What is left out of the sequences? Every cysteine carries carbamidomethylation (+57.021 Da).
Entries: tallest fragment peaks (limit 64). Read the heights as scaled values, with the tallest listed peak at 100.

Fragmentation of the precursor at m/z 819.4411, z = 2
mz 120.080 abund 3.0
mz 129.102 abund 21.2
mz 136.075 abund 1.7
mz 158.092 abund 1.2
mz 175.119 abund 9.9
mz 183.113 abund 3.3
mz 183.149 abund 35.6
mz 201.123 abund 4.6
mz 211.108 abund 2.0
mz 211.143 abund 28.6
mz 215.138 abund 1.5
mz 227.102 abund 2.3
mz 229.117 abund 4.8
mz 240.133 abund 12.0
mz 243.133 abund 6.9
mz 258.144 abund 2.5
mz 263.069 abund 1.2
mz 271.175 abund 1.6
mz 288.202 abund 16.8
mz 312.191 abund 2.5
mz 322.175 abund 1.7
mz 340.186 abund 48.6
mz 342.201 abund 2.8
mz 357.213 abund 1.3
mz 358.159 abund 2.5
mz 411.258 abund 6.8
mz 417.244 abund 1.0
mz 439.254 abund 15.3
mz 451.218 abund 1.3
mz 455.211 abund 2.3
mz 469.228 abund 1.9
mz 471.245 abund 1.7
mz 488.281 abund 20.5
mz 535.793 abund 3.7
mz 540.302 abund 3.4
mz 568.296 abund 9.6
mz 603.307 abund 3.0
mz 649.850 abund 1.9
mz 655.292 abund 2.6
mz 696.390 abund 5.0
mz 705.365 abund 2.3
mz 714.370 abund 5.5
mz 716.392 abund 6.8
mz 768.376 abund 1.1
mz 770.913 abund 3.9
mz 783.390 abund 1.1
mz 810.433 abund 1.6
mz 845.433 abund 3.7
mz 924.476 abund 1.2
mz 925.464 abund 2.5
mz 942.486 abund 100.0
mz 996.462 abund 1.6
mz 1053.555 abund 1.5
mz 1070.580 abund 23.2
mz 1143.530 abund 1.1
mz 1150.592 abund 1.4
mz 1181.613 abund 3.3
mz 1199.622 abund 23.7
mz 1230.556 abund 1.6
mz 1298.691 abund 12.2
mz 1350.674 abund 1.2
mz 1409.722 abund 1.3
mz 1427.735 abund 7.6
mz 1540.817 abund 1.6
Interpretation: PLEVEKPELDAEIR, secure, 99%
Modified residues: none | Monoisotopic mass: 1636.8672 Da | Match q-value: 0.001 | Precursor neutral mass: 1636.868 Da | Termini: one end was not made by the enzyme | Residues the ladder does not order: none
Fragment ions:
175.119,y1
288.202,y2
417.244,y3
488.281,y4
603.307,y5
716.392,y6
845.433,y7
942.486,y8
1070.580,y9
535.793,y9++
1199.622,y10
1298.691,y11
649.850,y11++
1427.735,y12
714.370,y12++
1540.817,y13
770.913,y13++
211.143,b2
340.186,b3
439.254,b4
568.296,b5
696.390,b6
1150.592,b10
1350.674,b12
158.092,y1-NH3
271.175,y2-NH3
924.476,y8-H2O
925.464,y8-NH3
1053.555,y9-NH3
1181.613,y10-H2O
1409.722,y12-H2O
705.365,y12-H2O++
322.175,b3-H2O
183.149,a2
312.191,a3
411.258,a4
540.302,a5
810.433,prec-H2O++
201.123,EV-CO internal
211.108,EV-H2O internal
215.138,LE-CO internal
227.102,PE internal
229.117,EV internal
240.133,EK-H2O internal
243.133,LE internal
258.144,EK internal
342.201,LEV internal
357.213,VEK internal
358.159,EVE internal
455.211,PELD internal
471.245,LEVE internal
655.292,PELDAE internal

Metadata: Conditions of this sample: organism: Metallosphaera javensis; material: whole cells; treatment: none (host monoculture). enzyme=trypsin. Note that the data were acquired on Orbitrap Exploris 480 with HCD fragmentation.